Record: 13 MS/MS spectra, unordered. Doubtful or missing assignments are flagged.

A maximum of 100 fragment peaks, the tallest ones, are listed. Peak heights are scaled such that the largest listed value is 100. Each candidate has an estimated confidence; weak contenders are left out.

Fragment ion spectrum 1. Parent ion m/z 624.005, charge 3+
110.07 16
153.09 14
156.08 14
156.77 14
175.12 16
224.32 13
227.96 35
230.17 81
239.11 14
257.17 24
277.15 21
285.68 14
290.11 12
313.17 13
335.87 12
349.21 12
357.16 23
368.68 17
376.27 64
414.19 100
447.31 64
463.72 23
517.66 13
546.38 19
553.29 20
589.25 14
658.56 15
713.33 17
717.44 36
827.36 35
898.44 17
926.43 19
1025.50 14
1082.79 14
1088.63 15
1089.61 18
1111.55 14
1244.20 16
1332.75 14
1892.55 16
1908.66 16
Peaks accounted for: {"376.27": "y1", "447.31": "y2", "546.38": "y3", "717.44": "y5", "553.29": "b3", "277.15": "b3++", "713.33": "b4", "357.16": "b4++", "827.36": "b5", "414.19": "b5++", "926.43": "b6", "463.72": "b6++", "1025.50": "b7", "898.44": "a6", "110.07": "Imm-H", "230.17": "whole tag"}
Ranking:
1) (tmt)-HEGC(cam)NVVQGNVAK(tmt) (85%)
Monoisotopic mass: 1868.9933 Da
Explained intensity: 59%

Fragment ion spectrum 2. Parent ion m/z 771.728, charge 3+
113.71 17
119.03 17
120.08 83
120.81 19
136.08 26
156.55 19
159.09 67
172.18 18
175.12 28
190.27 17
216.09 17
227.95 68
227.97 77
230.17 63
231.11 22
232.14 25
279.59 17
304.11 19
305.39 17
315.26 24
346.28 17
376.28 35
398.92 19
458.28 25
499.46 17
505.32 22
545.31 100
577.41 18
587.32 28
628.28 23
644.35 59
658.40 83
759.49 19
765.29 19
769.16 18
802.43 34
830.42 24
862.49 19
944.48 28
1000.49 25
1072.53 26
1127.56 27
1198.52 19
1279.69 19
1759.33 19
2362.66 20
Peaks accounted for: {"175.12": "y1", "1127.56": "y9", "458.28": "b2", "587.32": "b3", "644.35": "b4", "830.42": "b5", "944.48": "b6", "1072.53": "b7", "315.26": "a1", "802.43": "a5", "120.08": "Imm-F", "159.09": "Imm-W", "230.17": "whole tag"}
Ranking:
1) (tmt)-LDEGWNQIQFNLSDFTR as its M+1 isotope (90%)
Monoisotopic mass: 2311.1436 Da
Explained intensity: 36%

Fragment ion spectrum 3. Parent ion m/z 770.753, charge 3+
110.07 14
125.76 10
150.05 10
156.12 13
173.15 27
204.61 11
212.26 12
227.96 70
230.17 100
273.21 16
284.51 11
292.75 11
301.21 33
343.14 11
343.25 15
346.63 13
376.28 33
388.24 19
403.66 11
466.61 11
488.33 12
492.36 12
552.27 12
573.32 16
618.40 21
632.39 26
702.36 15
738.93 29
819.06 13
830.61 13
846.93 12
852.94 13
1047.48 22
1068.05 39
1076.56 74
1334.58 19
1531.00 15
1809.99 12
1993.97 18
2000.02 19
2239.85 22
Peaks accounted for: {"376.28": "y1", "618.40": "y3", "488.33": "y4++", "301.21": "b1", "388.24": "b2", "573.32": "b4", "702.36": "b5", "1047.48": "b8", "1334.58": "b11", "273.21": "a1", "230.17": "whole tag"}
Ranking:
1) (tmt)-ASANETEDASEK(tmt)LEK(tmt) as its M+1 isotope (99%)
Monoisotopic mass: 2308.2367 Da
Explained intensity: 35%

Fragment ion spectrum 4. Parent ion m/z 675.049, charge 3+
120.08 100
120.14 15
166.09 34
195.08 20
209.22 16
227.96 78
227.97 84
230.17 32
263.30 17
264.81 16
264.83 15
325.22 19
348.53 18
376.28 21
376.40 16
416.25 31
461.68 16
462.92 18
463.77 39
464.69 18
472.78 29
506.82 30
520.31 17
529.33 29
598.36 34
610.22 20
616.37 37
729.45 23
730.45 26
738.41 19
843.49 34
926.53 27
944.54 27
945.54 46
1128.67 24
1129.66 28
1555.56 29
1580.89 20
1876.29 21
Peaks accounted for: {"166.09": "y1", "416.25": "b1", "529.33": "b2", "616.37": "b3", "729.45": "b4", "843.49": "b5", "944.54": "b6", "1128.67": "b8", "598.36": "b3-H2O", "926.53": "b6-H2O", "120.08": "Imm-F", "230.17": "whole tag", "1129.66": "b8 iso1"}
Ranking:
1) (tmt)-WISLNTLALVTETSVF (99%)
Monoisotopic mass: 2022.1240 Da
Explained intensity: 40%

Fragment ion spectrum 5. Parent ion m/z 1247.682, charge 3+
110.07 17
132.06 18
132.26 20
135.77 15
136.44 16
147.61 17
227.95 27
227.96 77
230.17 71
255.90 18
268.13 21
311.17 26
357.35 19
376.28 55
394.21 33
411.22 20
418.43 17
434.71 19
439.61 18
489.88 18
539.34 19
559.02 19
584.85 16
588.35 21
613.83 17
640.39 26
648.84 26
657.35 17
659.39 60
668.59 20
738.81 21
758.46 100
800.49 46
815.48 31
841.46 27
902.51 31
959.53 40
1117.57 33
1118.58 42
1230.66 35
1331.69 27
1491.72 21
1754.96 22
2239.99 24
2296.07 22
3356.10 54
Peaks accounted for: {"376.28": "y1", "539.34": "y2", "640.39": "y3", "841.46": "y5", "1117.57": "y7", "1230.66": "y8", "1754.96": "y13", "588.35": "b4", "659.39": "b5", "758.46": "b6", "815.48": "b7", "902.51": "b8", "959.53": "b9", "1331.69": "b13", "311.17": "int. PVN", "230.17": "whole tag", "1118.58": "y7 iso1"}
Ranking:
1) (tmt)-TSLGAVGSGPSTSLLLDAGAPVNTIIFENSTYK(tmt) as its M+2 isotope (90%)
Monoisotopic mass: 3738.0133 Da
Explained intensity: 49%

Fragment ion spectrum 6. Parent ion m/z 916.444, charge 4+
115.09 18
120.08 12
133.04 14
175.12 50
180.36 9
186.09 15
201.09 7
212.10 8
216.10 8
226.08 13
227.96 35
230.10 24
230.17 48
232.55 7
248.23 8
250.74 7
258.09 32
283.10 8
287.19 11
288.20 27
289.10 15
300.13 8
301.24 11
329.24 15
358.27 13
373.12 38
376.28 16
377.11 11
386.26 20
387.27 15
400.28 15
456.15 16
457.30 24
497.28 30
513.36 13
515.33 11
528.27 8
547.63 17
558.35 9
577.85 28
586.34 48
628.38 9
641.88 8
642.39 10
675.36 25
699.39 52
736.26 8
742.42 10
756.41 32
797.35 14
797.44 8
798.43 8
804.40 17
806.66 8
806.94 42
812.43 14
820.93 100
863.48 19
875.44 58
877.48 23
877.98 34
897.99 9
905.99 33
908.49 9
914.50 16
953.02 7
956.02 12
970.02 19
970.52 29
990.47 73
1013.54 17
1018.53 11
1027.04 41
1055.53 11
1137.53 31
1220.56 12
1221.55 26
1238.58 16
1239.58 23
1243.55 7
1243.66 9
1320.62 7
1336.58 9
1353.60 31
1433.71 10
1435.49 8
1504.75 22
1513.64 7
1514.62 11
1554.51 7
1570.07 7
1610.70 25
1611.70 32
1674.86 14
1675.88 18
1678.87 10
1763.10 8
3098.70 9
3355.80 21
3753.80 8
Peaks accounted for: {"175.12": "y1", "288.20": "y2", "387.27": "y3", "515.33": "y4", "675.36": "y5", "804.40": "y6", "875.44": "y7", "990.47": "y8", "1137.53": "y9", "1238.58": "y10", "1353.60": "y11", "1513.64": "y12", "1610.70": "y13", "287.19": "b1", "386.26": "b2", "457.30": "b3", "586.34": "b4", "797.44": "b6", "577.85": "b7++", "641.88": "b8++", "699.39": "b9++", "756.41": "b10++", "820.93": "b11++", "877.48": "b12++", "905.99": "b13++", "970.02": "b14++", "1027.04": "b15++", "1220.56": "y10-H2O", "1221.55": "y10-NH3", "1336.58": "y11-NH3", "1018.53": "b15-NH3++", "358.27": "a2", "558.35": "a4", "186.09": "int. GQ", "201.09": "int. AE", "212.10": "int. PN", "230.10": "int. PC(cam)-CO", "258.09": "int. PC(cam)", "289.10": "int. C(cam)Q", "300.13": "int. GQN", "373.12": "int. PC(cam)D", "377.11": "int. C(cam)DT", "736.26": "int. PC(cam)DTFD", "120.08": "Imm-F", "133.04": "Imm-C(cam)", "230.17": "whole tag", "642.39": "b8++ iso1", "877.98": "b12++ iso1", "970.52": "b14++ iso1", "1239.58": "y10 iso1", "1611.70": "y13 iso1"}
Ranking:
1) (tmt)-GVAEPNK(tmt)QDNEIGQNPC(cam)DTFDAEC(cam)QVLR (75%)

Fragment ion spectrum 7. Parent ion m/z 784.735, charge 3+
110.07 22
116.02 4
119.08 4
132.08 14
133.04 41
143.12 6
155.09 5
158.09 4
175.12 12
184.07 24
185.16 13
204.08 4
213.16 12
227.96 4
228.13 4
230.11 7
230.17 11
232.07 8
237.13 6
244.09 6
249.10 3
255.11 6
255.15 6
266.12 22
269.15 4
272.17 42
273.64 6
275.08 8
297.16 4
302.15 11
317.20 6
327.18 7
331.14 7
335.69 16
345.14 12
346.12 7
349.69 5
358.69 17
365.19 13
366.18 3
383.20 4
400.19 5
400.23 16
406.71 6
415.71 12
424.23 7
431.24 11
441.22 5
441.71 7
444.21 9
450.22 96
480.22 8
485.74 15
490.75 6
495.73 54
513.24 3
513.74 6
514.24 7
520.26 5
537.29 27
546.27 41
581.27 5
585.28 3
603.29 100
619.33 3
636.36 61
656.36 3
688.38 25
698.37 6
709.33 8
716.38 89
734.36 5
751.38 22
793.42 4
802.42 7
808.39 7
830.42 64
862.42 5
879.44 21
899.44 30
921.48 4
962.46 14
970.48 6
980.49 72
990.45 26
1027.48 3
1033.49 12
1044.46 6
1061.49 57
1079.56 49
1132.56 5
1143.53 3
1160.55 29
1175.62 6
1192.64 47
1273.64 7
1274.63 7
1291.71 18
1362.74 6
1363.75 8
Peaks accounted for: {"175.12": "y1", "272.17": "y2", "400.23": "y3", "537.29": "y4", "269.15": "y4++", "636.36": "y5", "751.38": "y6", "879.44": "y7", "980.49": "y8", "490.75": "y8++", "1079.56": "y9", "1192.64": "y10", "1291.71": "y11", "1362.74": "y12", "317.20": "b1", "431.24": "b2", "546.27": "b3", "603.29": "b4", "716.38": "b5", "830.42": "b6", "990.45": "b7", "1061.49": "b8", "1160.55": "b9", "1273.64": "b10", "158.09": "y1-NH3", "255.15": "y2-NH3", "383.20": "y3-NH3", "520.26": "y4-NH3", "619.33": "y5-NH3", "734.36": "y6-NH3", "862.42": "y7-NH3", "1175.62": "y10-NH3", "585.28": "b4-H2O", "698.37": "b5-H2O", "1044.46": "b8-NH3", "1143.53": "b9-NH3", "688.38": "a5", "802.42": "a6", "962.46": "a7", "1033.49": "a8", "1132.56": "a9", "185.16": "int. VL-CO", "204.08": "int. C(cam)A-CO", "213.16": "int. VL", "228.13": "int. LN", "230.11": "int. TQ", "232.07": "int. C(cam)A", "237.13": "int. VH", "244.09": "int. QD", "266.12": "int. HQ", "275.08": "int. NC(cam)", "331.14": "int. C(cam)AV", "345.14": "int. TQD", "346.12": "int. NC(cam)A", "365.19": "int. VHQ", "444.21": "int. VTQD", "480.22": "int. QDVH", "110.07": "Imm-H", "133.04": "Imm-C(cam)", "230.17": "whole tag", "1274.63": "b10 iso1", "1363.75": "y12 iso1"}
Ranking:
1) (tmt)-SNDGLNC(cam)AVLVTQDVHQPR (99%)
Monoisotopic mass: 2351.1855 Da
Explained intensity: 73%

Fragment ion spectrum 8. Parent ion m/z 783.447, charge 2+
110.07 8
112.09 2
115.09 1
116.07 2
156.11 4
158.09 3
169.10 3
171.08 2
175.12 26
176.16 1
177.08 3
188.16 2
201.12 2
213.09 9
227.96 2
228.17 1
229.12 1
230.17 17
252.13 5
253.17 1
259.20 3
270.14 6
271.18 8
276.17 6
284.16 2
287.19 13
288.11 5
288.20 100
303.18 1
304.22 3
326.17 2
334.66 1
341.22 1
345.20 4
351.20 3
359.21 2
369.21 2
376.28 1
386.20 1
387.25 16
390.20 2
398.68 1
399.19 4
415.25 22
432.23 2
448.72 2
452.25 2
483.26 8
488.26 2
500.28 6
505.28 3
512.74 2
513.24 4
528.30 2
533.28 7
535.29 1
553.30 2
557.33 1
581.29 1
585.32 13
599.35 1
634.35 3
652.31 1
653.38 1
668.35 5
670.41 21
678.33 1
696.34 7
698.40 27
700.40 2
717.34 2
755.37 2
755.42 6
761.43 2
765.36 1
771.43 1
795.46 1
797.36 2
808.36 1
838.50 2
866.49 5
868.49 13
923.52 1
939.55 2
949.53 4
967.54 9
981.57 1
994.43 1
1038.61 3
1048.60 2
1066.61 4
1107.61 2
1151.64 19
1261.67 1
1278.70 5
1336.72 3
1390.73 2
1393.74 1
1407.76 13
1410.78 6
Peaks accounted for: {"175.12": "y1", "288.20": "y2", "500.28": "y4", "599.35": "y5", "700.40": "y6", "771.43": "y7", "868.49": "y8", "981.57": "y9", "1151.64": "y11", "287.19": "b1", "415.25": "b2", "528.30": "b3", "585.32": "b4", "698.40": "b5", "795.46": "b6", "866.49": "b7", "967.54": "b8", "1066.61": "b9", "158.09": "y1-NH3", "271.18": "y2-NH3", "386.20": "y3-NH3", "483.26": "y4-NH3", "949.53": "b8-H2O", "1048.60": "b9-H2O", "1261.67": "b11-NH3", "259.20": "a1", "387.25": "a2", "557.33": "a4", "670.41": "a5", "838.50": "a7", "939.55": "a8", "169.10": "int. PA", "171.08": "int. P(ox)G", "201.12": "int. TV", "213.09": "int. PD", "229.12": "int. DI", "252.13": "int. PAT-H2O", "270.14": "int. PAT", "284.16": "int. P(ox)GL", "326.17": "int. PDI", "369.21": "int. PATV", "452.25": "int. P(ox)GLPA", "553.30": "int. P(ox)GLPAT", "581.29": "int. PATVPD", "112.09": "Imm-R-NH3", "230.17": "whole tag"}
Ranking:
1) (tmt)-GQP(ox)GLPATVPDIR (90%)
Monoisotopic mass: 1564.8776 Da
Explained intensity: 72%

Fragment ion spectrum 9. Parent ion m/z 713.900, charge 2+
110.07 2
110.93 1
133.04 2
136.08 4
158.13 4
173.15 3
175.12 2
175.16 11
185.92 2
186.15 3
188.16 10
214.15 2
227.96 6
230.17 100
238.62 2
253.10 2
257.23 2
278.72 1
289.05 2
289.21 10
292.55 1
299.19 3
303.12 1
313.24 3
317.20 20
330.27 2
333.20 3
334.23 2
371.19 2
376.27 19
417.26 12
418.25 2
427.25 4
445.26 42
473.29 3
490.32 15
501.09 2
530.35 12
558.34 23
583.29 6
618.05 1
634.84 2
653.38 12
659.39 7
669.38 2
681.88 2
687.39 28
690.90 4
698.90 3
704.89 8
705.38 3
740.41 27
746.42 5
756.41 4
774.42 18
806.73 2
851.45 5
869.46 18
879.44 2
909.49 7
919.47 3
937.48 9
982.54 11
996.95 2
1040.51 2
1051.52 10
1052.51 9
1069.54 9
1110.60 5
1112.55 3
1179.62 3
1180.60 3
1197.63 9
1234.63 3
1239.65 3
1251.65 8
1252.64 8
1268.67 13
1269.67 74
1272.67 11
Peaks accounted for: {"376.27": "y1", "490.32": "y2", "653.38": "y3", "740.41": "y4", "869.46": "y5", "982.54": "y6", "1110.60": "y7", "317.20": "b1", "445.26": "b2", "558.34": "b3", "687.39": "b4", "774.42": "b5", "937.48": "b6", "1051.52": "b7", "473.29": "y2-NH3", "851.45": "y5-H2O", "427.25": "b2-H2O", "669.38": "b4-H2O", "756.41": "b5-H2O", "919.47": "b6-H2O", "289.21": "a1", "417.26": "a2", "530.35": "a3", "659.39": "a4", "746.42": "a5", "909.49": "a6", "704.89": "prec-H2O++", "705.38": "prec-NH3++", "371.19": "int. QIE", "136.08": "Imm-Y", "230.17": "whole tag"}
Ranking:
1) (tmt)-SQIESYNK(tmt) (99%)
Monoisotopic mass: 1425.7869 Da
Explained intensity: 64%

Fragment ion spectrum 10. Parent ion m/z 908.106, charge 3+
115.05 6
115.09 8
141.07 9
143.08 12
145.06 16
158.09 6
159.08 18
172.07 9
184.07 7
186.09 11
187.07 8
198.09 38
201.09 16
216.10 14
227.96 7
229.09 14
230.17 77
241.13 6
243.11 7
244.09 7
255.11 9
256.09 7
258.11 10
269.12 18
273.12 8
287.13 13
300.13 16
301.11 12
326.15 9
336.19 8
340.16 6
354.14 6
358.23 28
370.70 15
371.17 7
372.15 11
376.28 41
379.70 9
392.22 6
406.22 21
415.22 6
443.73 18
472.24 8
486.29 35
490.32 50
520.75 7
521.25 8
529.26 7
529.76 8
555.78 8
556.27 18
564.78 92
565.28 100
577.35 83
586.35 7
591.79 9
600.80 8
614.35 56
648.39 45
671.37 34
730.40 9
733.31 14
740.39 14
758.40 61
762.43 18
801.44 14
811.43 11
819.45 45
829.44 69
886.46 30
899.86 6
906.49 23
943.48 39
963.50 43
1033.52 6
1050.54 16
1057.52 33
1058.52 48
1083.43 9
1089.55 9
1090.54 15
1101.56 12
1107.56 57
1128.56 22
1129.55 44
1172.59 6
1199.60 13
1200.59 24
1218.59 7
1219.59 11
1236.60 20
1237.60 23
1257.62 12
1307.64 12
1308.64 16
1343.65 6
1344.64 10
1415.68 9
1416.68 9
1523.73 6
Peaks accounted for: none
Ranking: unassigned

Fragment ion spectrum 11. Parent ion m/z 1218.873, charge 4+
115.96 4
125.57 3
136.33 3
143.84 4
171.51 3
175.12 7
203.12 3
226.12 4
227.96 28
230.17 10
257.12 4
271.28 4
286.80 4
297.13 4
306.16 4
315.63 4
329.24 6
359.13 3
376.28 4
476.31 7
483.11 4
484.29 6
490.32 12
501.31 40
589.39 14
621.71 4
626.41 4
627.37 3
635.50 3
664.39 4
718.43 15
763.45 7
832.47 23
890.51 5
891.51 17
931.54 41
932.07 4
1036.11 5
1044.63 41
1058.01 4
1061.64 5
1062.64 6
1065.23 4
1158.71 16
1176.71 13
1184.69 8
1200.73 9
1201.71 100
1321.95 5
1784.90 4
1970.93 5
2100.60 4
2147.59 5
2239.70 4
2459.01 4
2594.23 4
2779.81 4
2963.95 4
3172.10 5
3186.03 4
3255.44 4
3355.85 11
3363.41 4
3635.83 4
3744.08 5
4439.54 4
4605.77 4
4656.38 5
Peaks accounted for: {"376.28": "y1", "490.32": "y2", "589.39": "y3", "718.43": "y4", "664.39": "b4", "763.45": "b5", "891.51": "b6", "230.17": "whole tag"}
Ranking:
1) (tmt)-SLAYVQPQQEQLQQLQQNQQVQQEQNDIDQQFAEVNK(tmt) as its M+1 isotope (50%)

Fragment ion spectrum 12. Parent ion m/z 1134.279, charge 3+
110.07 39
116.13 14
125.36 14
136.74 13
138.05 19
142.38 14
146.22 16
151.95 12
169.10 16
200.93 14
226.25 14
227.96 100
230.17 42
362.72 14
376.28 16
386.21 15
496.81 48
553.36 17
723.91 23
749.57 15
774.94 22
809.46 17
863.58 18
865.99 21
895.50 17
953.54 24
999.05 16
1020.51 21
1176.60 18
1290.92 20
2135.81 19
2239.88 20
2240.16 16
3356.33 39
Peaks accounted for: {"386.21": "y3", "1020.51": "y8", "1176.60": "y10", "863.58": "b3", "496.81": "b4++", "553.36": "b5++", "723.91": "b8++", "865.99": "b11-NH3++", "230.17": "whole tag"}
Ranking:
1) (tmt)-K(tmt)LYELPDETSIFTVEGVQLYTEPNR as its M+1 isotope (90%)
Monoisotopic mass: 3398.8015 Da
Explained intensity: 29%

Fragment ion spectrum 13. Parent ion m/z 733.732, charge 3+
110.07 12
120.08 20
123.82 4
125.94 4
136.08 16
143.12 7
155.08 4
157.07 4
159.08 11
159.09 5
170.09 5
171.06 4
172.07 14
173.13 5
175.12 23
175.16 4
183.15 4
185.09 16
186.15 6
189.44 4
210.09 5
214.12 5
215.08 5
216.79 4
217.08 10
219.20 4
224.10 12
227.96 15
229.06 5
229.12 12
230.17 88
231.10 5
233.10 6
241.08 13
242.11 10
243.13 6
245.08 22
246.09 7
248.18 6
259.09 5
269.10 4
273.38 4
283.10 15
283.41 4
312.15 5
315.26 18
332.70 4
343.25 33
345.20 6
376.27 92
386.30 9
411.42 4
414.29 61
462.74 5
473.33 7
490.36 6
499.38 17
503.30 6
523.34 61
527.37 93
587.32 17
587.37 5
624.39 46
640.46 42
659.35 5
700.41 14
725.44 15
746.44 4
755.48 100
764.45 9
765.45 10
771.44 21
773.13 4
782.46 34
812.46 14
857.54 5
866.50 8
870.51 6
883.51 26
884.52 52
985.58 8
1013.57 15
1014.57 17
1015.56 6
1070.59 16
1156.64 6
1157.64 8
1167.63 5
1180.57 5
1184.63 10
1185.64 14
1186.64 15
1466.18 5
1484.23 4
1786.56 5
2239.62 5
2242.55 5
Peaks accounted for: {"376.27": "y1", "523.34": "y2", "624.39": "y3", "725.44": "y4", "782.46": "y5", "883.51": "y6", "343.25": "b1", "414.29": "b2", "527.37": "b3", "640.46": "b4", "755.48": "b5", "884.52": "b6", "1013.57": "b7", "1070.59": "b8", "1184.63": "b9", "764.45": "y5-H2O", "315.26": "a1", "386.30": "a2", "499.38": "a3", "985.58": "a7", "1156.64": "a9", "159.08": "int. TG", "172.07": "int. GN", "215.08": "int. MT-H2O", "217.08": "int. DE-CO", "229.12": "int. ID", "231.10": "int. EE-CO", "233.10": "int. MT", "241.08": "int. EE-H2O", "245.08": "int. DE", "246.09": "int. NM", "259.09": "int. EE", "120.08": "Imm-F", "230.17": "whole tag", "765.45": "y5-H2O iso1", "1014.57": "b7 iso1", "1157.64": "a9 iso1", "1185.64": "b9 iso1", "1186.64": "b9 iso2"}
Ranking:
1) (tmt)-LAIIDEEGNMTGTTFK(tmt) as its M+1 isotope (99%)
Monoisotopic mass: 2197.1706 Da
Explained intensity: 72%

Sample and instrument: Material from Drosophila melanogaster was analysed. Sample details: material: embryos; time: 18-24 h after egg laying; extract: anti-HA immunoprecipitation; mixed conditions: BRWD3-HA IP and Oregon-R control IP, 3 replicates each. Proteins were proteolysed with trypsin. The spectra come from Orbitrap Fusion, and fragmentation was by HCD.